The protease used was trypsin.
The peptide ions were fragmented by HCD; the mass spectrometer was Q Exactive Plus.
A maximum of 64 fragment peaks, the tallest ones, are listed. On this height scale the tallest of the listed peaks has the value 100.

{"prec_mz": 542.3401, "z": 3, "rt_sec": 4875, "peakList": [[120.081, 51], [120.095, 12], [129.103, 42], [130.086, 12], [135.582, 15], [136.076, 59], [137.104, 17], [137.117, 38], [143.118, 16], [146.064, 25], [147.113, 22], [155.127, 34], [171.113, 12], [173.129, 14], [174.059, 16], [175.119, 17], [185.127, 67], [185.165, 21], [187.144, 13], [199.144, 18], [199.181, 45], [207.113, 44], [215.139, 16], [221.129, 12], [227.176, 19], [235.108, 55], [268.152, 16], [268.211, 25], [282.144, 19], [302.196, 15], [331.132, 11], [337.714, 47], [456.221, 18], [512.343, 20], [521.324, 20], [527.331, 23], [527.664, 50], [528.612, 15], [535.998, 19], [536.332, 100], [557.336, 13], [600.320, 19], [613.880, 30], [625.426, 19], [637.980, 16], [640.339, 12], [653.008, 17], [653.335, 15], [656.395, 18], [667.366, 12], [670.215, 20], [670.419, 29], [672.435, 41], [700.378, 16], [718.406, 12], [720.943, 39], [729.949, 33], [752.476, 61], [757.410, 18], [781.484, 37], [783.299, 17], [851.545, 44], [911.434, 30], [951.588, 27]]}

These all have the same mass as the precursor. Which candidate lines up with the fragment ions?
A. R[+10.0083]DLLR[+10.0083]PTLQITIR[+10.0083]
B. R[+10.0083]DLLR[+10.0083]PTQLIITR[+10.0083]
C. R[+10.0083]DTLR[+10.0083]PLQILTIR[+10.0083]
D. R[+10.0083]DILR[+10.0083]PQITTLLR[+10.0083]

Which one? B, R[+10.0083]DLLR[+10.0083]PTQLIITR[+10.0083]. Count of matched b and y ions: 10 for A, 12 for B, 9 for C and 9 for D.

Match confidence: confident
Peak labels: 185.127 [y1], 282.144 [b2], 337.714 [b5++], 512.343 [y4], 536.332 [precursor-H2O+++], 557.336 [b9++], 613.880 [b10++], 625.426 [y5], 670.419 [b11++], 672.435 [y11++], 720.943 [b12++], 729.949 [y12++], 951.588 [y8]